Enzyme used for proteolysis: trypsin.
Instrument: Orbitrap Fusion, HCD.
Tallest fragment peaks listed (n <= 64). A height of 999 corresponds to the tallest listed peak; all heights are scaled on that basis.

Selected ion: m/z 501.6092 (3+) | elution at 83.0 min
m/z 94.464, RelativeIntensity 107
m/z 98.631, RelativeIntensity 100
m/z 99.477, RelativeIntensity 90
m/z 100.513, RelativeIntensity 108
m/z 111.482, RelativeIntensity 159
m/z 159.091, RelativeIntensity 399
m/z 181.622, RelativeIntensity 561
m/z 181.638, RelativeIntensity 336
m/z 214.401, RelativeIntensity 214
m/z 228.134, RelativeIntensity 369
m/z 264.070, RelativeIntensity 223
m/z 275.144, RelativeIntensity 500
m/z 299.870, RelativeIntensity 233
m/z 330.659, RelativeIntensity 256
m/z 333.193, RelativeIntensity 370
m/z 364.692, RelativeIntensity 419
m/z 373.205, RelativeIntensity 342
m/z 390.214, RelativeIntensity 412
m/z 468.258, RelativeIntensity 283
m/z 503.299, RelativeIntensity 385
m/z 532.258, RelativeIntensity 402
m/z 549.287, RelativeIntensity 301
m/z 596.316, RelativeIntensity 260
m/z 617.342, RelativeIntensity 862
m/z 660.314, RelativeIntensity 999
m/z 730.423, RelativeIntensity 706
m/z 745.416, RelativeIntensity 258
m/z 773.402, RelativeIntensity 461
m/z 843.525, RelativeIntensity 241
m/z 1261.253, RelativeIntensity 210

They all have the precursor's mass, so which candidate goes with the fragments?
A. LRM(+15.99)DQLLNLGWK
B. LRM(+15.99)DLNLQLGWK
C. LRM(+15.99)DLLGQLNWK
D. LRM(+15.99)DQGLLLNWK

Select A (LRM(+15.99)DQLLNLGWK).

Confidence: 0.99
Fragment annotation:
ion	m/z
y2 +WK	333.193
y3 +G	390.214
y4 +L	503.299
y5 +N	617.342
y6 +L	730.423
b4	532.258
b5 +Q	660.314
b5^2	330.659
b6 +L	773.402
b4-CH4SO	468.258
b5-CH4SO	596.316
int LN	228.134
imm. W	159.091